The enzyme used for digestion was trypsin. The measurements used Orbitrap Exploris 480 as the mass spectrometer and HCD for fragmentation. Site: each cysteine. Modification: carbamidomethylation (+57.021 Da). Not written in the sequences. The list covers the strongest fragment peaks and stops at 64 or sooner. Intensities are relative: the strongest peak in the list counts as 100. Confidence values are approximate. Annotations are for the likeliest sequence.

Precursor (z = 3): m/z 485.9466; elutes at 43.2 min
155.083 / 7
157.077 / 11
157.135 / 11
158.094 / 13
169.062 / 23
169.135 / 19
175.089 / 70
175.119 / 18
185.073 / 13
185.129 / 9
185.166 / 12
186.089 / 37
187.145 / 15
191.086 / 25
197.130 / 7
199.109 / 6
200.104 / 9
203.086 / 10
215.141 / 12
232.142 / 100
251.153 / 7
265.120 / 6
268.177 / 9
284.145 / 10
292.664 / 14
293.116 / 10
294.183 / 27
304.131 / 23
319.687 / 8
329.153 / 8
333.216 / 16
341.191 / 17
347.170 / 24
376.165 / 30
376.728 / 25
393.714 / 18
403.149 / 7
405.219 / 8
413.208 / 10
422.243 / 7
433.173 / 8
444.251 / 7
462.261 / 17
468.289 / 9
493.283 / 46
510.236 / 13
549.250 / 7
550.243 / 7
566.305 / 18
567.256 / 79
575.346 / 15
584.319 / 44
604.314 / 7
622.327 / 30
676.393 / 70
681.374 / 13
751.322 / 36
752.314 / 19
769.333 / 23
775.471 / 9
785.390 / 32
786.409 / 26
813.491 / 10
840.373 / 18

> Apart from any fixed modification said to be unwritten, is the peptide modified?
None to report.

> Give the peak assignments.
y3 +SVK at 333.216, y4 +E at 462.261, y5 +I at 575.346, y6 +T at 676.393, b5 at 584.319, b5++ at 292.664, b6 +P at 681.374, b6++ at 341.191, y4-H2O at 444.251, b2-NH3 at 268.177, b5-H2O at 566.305, int(DPVT) at 413.208

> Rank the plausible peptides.
KRPSDPVTIESVK - 99%

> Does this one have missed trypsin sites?
1 (after K1).

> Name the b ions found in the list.
b5 and b6.